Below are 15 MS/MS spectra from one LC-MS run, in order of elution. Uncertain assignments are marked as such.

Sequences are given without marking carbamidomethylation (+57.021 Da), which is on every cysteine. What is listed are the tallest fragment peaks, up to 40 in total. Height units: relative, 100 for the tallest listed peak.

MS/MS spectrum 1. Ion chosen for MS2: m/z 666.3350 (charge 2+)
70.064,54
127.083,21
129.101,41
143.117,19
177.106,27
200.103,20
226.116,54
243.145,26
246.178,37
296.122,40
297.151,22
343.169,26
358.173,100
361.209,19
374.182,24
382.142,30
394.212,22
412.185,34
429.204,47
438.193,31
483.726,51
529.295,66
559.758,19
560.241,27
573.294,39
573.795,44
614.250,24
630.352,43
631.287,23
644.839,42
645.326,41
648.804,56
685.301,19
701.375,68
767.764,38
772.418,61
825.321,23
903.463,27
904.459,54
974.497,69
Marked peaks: y2 +VK 246.178 | y3 +D 361.209 | y5 +PA 529.295 | y6 +T 630.352 | y7 +A 701.375 | y8 +A 772.418 | y9 +M 903.463 | y10 +A 974.497 | y11^2 +K(carb) 573.294 | b3 +DAK(carb) 358.173 | b4 +A 429.204 | b5 +M 560.241 | b6 +A 631.287 | y1-H2O 129.101 | b4-NH3 412.185 | b6-NH3 614.250 | b7-NH3 685.301 | int AK(carb) 243.145 | int K(carb)AM 374.182 | imm P 70.064 | y11^2+i 573.795
Assignment: DAK(carb)AMAATPADVK
Match confidence: probable
Modifications: carbamylation on K3
Calculated mass: 1330.6551 Da

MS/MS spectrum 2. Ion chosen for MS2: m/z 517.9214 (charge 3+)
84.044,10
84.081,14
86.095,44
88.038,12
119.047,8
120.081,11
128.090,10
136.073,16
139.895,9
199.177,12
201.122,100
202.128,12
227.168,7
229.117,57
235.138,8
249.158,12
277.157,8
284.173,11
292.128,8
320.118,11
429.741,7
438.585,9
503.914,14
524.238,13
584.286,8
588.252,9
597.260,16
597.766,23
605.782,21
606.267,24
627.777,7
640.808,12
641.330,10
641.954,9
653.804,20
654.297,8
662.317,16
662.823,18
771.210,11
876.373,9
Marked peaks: y2 +HK 284.173 | y7 876.373 | y8^2 +K(carb) 524.238 | y9^2 +Y 605.782 | y10^2 +L 662.317 | b2 +DL 229.117 | y9-NH3^2 597.260 | y10-NH3^2 653.804 | a1 88.038 | a2 201.122 | int YQ 292.128 | imm Q-NH3 84.044 | imm K-NH3 84.081 | imm L/I 86.095 | imm Y 136.073 | y9-NH3^2+i 597.766 | y10^2+i 662.823
Assignment: DLLYK(carb)DYQADHK
Match confidence: unlikely
Other candidates: DLLYKDYQADHK(carb), unlikely

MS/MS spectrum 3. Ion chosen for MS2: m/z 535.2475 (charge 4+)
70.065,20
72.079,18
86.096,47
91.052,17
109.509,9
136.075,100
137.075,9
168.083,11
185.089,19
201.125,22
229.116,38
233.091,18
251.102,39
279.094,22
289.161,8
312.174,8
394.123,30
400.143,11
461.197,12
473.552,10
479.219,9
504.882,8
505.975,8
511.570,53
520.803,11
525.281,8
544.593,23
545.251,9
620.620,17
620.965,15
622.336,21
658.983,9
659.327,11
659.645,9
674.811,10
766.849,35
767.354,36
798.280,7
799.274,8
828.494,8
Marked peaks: nothing assigned
Assignment: no peptide assigned

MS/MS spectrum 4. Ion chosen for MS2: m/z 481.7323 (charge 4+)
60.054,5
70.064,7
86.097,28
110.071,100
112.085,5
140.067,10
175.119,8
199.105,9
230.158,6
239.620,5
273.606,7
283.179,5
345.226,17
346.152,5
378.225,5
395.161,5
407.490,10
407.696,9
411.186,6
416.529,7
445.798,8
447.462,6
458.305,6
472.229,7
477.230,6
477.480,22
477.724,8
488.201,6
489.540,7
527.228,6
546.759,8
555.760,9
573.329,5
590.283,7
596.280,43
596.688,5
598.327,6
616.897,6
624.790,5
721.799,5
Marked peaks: nothing assigned
Assignment: unassigned

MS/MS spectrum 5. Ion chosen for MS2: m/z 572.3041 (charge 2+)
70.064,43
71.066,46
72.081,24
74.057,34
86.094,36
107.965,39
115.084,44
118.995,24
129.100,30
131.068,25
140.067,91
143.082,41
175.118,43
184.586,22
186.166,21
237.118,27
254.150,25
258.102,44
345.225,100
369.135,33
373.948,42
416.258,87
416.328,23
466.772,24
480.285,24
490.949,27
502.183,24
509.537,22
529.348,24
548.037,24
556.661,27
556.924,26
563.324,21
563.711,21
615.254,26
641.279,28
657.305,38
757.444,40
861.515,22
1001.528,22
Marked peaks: nothing assigned
Assignment: not identified

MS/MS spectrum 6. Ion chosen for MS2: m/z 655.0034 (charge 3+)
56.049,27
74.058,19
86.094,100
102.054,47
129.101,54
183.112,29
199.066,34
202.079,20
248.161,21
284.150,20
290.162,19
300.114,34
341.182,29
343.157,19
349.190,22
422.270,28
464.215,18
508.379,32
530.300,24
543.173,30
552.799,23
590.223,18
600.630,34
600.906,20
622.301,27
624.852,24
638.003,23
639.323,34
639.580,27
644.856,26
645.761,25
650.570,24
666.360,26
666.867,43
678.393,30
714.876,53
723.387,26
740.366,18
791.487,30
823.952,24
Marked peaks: y1^2 +K 74.058 | y4^2 +NK(carb)F 290.162 | y5 +V 678.393 | y6 +I 791.487 | y11^2 666.360 | y12^2 +N 723.387 | y1-H2O 129.101 | y12-NH3^2 714.876 | b3-H2O 300.114 | a1 102.054 | int PDK 341.182 | imm L/I 86.094
Assignment: ESTLSNPDKAEIVNK(carb)FK
Match confidence: unlikely
Other candidates: ESTLSNPDKAEIVNKFK(carb), unlikely; ESTLSNPDK(carb)AEIVNKFK, unlikely

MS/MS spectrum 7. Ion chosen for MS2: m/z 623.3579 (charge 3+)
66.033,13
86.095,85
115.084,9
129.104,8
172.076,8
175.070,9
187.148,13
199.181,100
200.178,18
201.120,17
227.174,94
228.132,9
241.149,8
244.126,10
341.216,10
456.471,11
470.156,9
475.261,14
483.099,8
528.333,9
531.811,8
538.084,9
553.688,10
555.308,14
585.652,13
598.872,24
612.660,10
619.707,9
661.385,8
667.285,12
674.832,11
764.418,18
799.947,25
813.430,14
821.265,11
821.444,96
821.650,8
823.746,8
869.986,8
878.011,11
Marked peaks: y10^2 598.872 | y13^2 +SDE 764.418 | y14^2 +N 821.444 | b2 +II 227.174 | b3 +N 341.216 | a2 199.181 | int IN 228.132 | imm L/I 86.095
Assignment: IINSDEVQSVVRPIKK(carb)
Match confidence: unlikely
Other candidates: IINSDEVQSVVRPIK(carb)K, unlikely

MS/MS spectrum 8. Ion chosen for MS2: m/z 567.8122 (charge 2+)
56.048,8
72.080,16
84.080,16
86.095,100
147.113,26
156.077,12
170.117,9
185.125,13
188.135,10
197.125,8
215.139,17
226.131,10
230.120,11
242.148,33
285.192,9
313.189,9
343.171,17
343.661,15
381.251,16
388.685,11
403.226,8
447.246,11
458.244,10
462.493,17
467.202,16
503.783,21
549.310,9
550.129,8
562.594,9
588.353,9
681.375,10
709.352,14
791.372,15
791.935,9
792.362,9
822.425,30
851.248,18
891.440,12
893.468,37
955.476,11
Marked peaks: y1 +K 147.113 | y6 709.352 | y7 +L 822.425 | y8 +A 893.468 | y8^2 447.246 | y9^2 +I 503.783 | b3 +AGI 242.148 | b4 +A 313.189 | a4 285.192 | imm V 72.080 | imm K-NH3 84.080 | imm L/I 86.095
Assignment: AGIALN(deam)SNFVK
Match confidence: possible
Other candidates: AGIALNSN(deam)FVK, possible
Source protein: Glyceraldehyde-3-phosphate dehydrogenase (L484_006727, W9RTC6)
Residues: 304-314

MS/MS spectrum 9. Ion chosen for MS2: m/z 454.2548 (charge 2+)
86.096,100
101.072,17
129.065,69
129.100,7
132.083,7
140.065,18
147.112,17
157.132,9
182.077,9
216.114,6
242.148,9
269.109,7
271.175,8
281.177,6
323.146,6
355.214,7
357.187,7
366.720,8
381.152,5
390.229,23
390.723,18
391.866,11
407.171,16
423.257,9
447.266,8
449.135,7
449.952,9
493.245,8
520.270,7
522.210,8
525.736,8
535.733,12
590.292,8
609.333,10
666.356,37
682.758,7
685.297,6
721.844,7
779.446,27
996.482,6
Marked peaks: y1 +K 147.112 | y3 +YL 423.257 | y4 +W 609.333 | y5 +G 666.356 | y6 +L 779.446 | y6^2 390.229 | b2 +GA 129.065 | b3 +L 242.148 | y1-H2O 129.100 | a2 101.072 | int LGW 357.187 | int GWY 407.171 | imm L/I 86.096
Assignment: GALGWYLK
Match confidence: confident
Modifications: none
Calculated mass: 906.4963 Da
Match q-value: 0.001
Source protein: Uncharacterized protein (L484_022329, W9QJ52)
Residues: 97-104
Specificity: one end was not made by the enzyme

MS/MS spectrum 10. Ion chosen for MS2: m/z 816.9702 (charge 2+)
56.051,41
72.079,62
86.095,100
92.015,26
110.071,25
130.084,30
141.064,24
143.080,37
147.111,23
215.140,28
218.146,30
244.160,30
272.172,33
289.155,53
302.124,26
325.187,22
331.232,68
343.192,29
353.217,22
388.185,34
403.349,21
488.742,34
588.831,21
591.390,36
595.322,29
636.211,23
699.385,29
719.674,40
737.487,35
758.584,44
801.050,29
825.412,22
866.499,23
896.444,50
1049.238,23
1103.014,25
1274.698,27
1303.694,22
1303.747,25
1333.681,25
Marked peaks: nothing assigned
Assignment: none found

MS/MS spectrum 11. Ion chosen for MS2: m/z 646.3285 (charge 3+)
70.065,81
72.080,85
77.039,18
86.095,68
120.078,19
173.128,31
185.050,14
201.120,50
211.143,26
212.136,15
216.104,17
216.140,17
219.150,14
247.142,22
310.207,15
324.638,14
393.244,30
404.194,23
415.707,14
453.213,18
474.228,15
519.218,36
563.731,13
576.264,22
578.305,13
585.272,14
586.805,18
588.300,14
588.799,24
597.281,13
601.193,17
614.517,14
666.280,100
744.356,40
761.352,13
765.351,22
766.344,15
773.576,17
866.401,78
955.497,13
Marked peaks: y3 +NDR 404.194 | y4 +D 519.218 | y5 +F 666.280 | y6 +V 765.351 | y7 +T 866.401 | y10^2 +PIV 588.300 | b2 +FV 247.142 | b5 +ED(me)A 576.264 | y5-H2O^2 324.638 | y8-H2O^2 474.228 | b7-H2O 744.356 | a2 219.150 | int PI 211.143 | imm P 70.065 | imm V 72.080 | imm L/I 86.095
Assignment: FVED(me)ASVPIVTVFDNDR
Match confidence: possible
Other candidates: FVE(me)DASVPIVTVFDNDR, unlikely
Source protein: Protein disulfide-isomerase (L484_013361, W9R743)
Residues: 236-252

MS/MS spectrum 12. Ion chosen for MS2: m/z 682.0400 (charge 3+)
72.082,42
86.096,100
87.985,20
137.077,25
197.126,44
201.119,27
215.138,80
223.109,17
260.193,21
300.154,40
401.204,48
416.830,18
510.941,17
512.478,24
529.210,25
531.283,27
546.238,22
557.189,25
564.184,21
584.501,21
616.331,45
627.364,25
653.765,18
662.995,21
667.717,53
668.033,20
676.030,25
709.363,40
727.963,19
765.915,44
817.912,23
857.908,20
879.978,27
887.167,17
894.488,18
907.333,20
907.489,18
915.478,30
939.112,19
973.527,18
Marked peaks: y2 +IK 260.193 | y8 973.527 | y10^2 +K(carb)S 616.331 | y11^2 +W 709.363 | y12^2 +I 765.915 | y14^2 +DL 879.978 | y15^2 +A 915.478 | b2 +LT 215.138 | b4 +AD 401.204 | b6 +LI 627.364 | b2-H2O 197.126 | prec-H2O^3 676.030 | int ADL 300.154 | imm L/I 86.096
Assignment: LTADLIWK(carb)SPHFFNAIK
Match confidence: possible
Other candidates: LTADLIWKSPHFFNAIK(carb), unlikely
Source protein: U2 small nuclear ribonucleoprotein A (L484_004697, W9S9M5)
Residues: 4-20

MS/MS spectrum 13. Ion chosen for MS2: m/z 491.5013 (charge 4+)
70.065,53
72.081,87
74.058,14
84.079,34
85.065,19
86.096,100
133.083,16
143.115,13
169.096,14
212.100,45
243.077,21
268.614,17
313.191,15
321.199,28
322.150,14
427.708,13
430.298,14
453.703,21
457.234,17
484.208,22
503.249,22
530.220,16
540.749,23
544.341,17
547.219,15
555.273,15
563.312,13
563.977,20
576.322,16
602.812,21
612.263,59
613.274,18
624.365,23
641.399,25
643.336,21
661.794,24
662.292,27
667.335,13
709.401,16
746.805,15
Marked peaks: y4 430.298 | y5 +N 544.341 | y6 +P 641.399 | y6^2 321.199 | y11^2 602.812 | b5 547.219 | y6-NH3 624.365 | y12-H2O^2 643.336 | int PN 212.100 | imm P 70.065 | imm V 72.081 | imm K-NH3 84.079 | imm L/I 86.096
Assignment: DCGLTIVLSPEVPNLIGK + a calcium ion in place of two protons (+37.947 Da) (site open)
Match confidence: possible

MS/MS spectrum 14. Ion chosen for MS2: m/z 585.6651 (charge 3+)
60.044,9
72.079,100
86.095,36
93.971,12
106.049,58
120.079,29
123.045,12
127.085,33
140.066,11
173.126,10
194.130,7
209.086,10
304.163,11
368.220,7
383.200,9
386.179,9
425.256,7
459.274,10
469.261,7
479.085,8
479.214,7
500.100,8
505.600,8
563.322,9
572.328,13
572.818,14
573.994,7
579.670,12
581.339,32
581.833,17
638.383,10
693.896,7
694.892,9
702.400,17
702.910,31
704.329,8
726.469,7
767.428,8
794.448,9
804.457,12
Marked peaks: y1 +S 106.049 | b6 563.322 | b12^2 581.339 | b14^2 +IE 702.400 | b12-H2O^2 572.328 | b12-NH3^2 572.818 | b14-NH3^2 693.896 | b15-NH3^2 767.428 | prec-H2O^3 579.670 | imm S 60.044 | imm V 72.079 | imm L/I 86.095 | imm F 120.079
Assignment: VGIGHVSIGGLK(carb)IEFVS
Match confidence: unlikely

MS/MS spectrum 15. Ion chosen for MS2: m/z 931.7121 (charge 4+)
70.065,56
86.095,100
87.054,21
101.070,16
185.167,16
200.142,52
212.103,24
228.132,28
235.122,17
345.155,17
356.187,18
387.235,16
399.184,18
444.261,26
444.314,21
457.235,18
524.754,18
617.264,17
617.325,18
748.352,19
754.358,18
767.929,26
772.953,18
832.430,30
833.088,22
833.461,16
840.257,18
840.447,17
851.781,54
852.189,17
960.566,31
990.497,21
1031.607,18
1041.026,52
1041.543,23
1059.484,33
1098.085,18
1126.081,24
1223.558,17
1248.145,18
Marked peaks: y4 444.314 | y10 960.566 | y11 +A 1031.607 | y19^2 1041.026 | y21^2 +GI 1126.081 | y23^2 +PF 1248.145 | y23^3 832.430 | b2 +NI 228.132 | b3 +Q 356.187 | b4 +T 457.235 | b5 +C 617.264 | b9 1059.484 | a1 87.054 | a2 200.142 | int PGG 212.103 | int PH 235.122 | imm P 70.065 | imm L/I 86.095
Assignment: NIQTCLEEALGPFGISDWNS(fo)VFWAPHPGGAAIIK
Match confidence: unlikely
Other candidates: NIQTCLEEALGPFGIS(fo)DWNSVFWAPHPGGAAIIK, unlikely

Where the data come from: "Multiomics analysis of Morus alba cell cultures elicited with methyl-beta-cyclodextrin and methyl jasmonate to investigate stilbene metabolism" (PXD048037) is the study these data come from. This one is from Morus alba. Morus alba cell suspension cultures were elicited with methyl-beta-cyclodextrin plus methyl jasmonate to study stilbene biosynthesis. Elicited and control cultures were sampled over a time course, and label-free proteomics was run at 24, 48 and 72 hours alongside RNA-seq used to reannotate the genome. Sample conditions: material: suspension culture cells; extract: total protein, phenol extraction, tryptic digest. The peptides come from proteins digested with trypsin. Fragmentation was carried out by CID, with 6550 iFunnel Q-TOF LC/MS as the instrument.